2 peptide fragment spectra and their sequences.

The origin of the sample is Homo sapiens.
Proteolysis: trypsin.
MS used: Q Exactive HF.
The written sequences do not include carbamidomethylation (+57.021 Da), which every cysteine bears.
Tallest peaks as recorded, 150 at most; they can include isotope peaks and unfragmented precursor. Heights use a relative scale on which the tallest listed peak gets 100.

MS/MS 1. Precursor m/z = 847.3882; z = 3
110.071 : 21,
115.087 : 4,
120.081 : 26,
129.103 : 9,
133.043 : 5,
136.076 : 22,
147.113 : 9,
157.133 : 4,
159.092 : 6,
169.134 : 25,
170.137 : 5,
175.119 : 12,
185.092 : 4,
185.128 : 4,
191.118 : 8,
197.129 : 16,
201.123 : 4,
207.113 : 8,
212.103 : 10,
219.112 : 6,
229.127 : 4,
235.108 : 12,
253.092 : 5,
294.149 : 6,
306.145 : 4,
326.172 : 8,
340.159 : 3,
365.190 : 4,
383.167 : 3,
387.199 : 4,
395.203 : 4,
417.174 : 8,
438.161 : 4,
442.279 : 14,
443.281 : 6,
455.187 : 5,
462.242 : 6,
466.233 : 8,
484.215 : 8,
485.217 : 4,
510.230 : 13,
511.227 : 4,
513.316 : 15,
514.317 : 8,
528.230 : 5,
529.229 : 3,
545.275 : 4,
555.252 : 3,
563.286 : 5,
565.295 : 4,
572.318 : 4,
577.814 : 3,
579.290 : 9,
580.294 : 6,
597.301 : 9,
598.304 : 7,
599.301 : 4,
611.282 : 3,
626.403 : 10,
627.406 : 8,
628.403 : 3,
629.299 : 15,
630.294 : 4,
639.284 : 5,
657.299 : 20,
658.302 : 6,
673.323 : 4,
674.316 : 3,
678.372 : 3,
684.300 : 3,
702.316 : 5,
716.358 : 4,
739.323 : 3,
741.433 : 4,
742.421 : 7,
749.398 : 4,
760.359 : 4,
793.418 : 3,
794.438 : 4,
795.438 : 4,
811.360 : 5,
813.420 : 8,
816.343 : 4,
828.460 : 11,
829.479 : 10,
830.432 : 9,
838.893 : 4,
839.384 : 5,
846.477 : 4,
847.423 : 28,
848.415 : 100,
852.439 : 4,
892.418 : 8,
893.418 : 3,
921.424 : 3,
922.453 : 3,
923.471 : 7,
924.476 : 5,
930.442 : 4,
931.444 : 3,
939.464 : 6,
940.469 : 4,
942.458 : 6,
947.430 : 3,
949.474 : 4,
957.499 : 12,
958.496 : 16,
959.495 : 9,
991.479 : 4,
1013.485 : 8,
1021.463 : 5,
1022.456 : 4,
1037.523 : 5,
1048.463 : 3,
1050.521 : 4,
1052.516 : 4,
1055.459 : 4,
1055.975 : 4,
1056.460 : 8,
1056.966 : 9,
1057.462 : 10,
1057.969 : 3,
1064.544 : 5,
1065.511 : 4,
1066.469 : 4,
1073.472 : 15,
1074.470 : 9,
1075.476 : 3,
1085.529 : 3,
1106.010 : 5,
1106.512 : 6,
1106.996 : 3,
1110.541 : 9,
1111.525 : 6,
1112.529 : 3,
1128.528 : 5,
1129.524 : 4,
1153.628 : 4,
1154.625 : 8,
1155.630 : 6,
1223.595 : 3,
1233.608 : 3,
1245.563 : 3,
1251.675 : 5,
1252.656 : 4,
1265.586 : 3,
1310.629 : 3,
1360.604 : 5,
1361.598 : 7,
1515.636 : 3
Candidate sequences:
1. GSIHDFPGFDPNQDAEALYTAM(+15.99)K (secure, 99%)
Matched intensity: 25%; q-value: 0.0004; Species: Homo sapiens; Measured neutral mass: 2539.143 Da
Peak labels: 147.113 y1 +K, 294.149 y2 +M(+15.99), 365.190 y3 +A, 466.233 y4 +T, 629.299 y5 +Y, 813.420 y7 +AL, 942.458 y8 +E, 1013.485 y9 +A, 1128.528 y10 +D, 395.203 b4, 510.230 b5 +D, 657.299 b6 +F, 811.360 b8 +PG, 1073.472 b10 +FD, 129.103 y1-H2O, 565.295 y5-CH4SO, 611.282 y5-H2O, 306.145 y5-H2O++, 639.284 b6-H2O, 1055.459 b10-H2O, 528.230 b10-H2O++, 947.430 b18-H2O++, 340.159 int PNQ, 417.174 int DFPG, 455.187 int DPNQ, 110.071 H immonium, 120.081 F immonium, 136.076 Y immonium, 658.302 b6 M+1, 1074.470 b10 M+1, 1075.476 b10 M+2, 1129.524 y10 M+1

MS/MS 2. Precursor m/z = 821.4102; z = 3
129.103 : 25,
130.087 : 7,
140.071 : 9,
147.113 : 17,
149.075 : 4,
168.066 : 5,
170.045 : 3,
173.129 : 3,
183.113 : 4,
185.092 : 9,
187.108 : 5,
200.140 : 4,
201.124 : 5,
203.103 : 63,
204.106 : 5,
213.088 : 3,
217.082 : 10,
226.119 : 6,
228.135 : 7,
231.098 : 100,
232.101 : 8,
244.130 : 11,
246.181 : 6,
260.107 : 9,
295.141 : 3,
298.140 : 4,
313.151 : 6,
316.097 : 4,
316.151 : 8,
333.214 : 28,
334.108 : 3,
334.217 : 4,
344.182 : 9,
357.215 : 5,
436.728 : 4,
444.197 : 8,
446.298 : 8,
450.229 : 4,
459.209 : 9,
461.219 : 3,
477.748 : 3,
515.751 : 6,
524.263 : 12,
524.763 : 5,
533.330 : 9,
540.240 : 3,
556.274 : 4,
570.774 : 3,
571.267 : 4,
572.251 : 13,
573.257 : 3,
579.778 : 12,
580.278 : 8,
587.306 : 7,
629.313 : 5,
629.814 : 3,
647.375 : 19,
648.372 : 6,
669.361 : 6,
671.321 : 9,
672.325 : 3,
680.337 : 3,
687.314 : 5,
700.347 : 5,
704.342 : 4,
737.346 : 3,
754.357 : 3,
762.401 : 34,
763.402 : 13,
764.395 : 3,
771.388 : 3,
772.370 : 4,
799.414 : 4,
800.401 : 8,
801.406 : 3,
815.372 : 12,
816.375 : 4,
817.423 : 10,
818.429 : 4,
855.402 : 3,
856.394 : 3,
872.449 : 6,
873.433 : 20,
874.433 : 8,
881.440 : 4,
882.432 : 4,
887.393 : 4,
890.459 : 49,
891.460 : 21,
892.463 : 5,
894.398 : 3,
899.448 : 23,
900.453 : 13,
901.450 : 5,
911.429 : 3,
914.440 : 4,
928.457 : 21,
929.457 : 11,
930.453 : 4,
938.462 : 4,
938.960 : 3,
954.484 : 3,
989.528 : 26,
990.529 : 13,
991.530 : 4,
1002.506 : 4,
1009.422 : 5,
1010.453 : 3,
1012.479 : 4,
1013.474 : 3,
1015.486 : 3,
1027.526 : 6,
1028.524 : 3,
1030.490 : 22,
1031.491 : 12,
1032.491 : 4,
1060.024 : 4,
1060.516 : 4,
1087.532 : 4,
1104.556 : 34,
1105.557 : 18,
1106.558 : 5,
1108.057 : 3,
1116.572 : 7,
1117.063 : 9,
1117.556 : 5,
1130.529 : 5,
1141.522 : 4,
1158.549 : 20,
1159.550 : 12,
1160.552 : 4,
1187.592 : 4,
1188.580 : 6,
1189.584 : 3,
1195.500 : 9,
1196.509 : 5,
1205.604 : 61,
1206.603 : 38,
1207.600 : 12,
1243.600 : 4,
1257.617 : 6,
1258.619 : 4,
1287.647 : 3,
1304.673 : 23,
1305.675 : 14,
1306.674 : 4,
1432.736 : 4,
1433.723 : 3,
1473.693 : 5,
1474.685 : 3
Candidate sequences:
1. TEIDKPSQMQVTDVQDNSISVK (secure, 99%)
Matched intensity: 80%; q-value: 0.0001; Species: Homo sapiens; Measured neutral mass: 2461.209 Da
Peak labels: 147.113 y1 +K, 246.181 y2 +V, 333.214 y3 +S, 446.298 y4 +I, 533.330 y5 +S, 647.375 y6 +N, 762.401 y7 +D, 890.459 y8 +Q, 989.528 y9 +V, 1104.556 y10 +D, 1205.604 y11 +T, 1304.673 y12 +V, 1432.736 y13 +Q, 938.462 y17++, 1002.506 y18++ +K, 1060.024 y19++ +D, 1116.572 y20++ +I, 231.098 b2 +TE, 344.182 b3 +I, 459.209 b4 +D, 587.306 b5 +K, 771.388 b7 +PS, 899.448 b8 +Q, 450.229 b8++, 1030.490 b9 +M, 515.751 b9++, 1158.549 b10 +Q, 579.778 b10++, 1257.617 b11 +V, 629.313 b11++, 1473.693 b13 +TD, 737.346 b13++, 129.103 y1-H2O, 130.087 y1-NH3, 872.449 y8-H2O, 873.433 y8-NH3, 436.728 y8-H2O++, 1087.532 y10-NH3, 1187.592 y11-H2O, 1188.580 y11-NH3, 1287.647 y12-NH3, 1108.057 y20-NH3++, 213.088 b2-H2O, 754.357 b7-NH3, 881.440 b8-H2O, 1012.479 b9-H2O, 1141.522 b10-NH3, 570.774 b10-H2O++, 571.267 b10-NH3++, 671.321 b12-NH3++, 203.103 a2, 173.129 int VT-CO, 183.113 int VT-H2O, 185.092 int PS, 187.108 int SV, 200.140 int QV-CO, 201.124 int VT, 217.082 int TD, 228.135 int QV, 244.130 int DK, 260.107 int QM, 295.141 int PSQ-H2O, 298.140 int VTD-H2O, 313.151 int PSQ, 316.151 int VTD, 357.215 int IDK, 572.251 int PSQMQ, 204.106 a2 M+1, 232.101 b2 M+1, 334.217 y3 M+1, 573.257 int PSQMQ M+1, 580.278 b10++ M+1, 629.814 b11++ M+1, 648.372 y6 M+1, 763.402 y7 M+1, 874.433 y8-NH3 M+1, 891.460 y8 M+1, 892.463 y8 M+2, 900.453 b8 M+1, 901.450 b8 M+2, 938.960 y17++ M+1, 990.529 y9 M+1, 991.530 y9 M+2, 1013.474 b9-H2O M+1, 1031.491 b9 M+1, 1032.491 b9 M+2, 1105.557 y10 M+1, 1106.558 y10 M+2, 1159.550 b10 M+1, 1160.552 b10 M+2, 1189.584 y11-NH3 M+1, 1206.603 y11 M+1, 1207.600 y11 M+2, 1258.619 b11 M+1, 1305.675 y12 M+1, 1306.674 y12 M+2, 1474.685 b13 M+1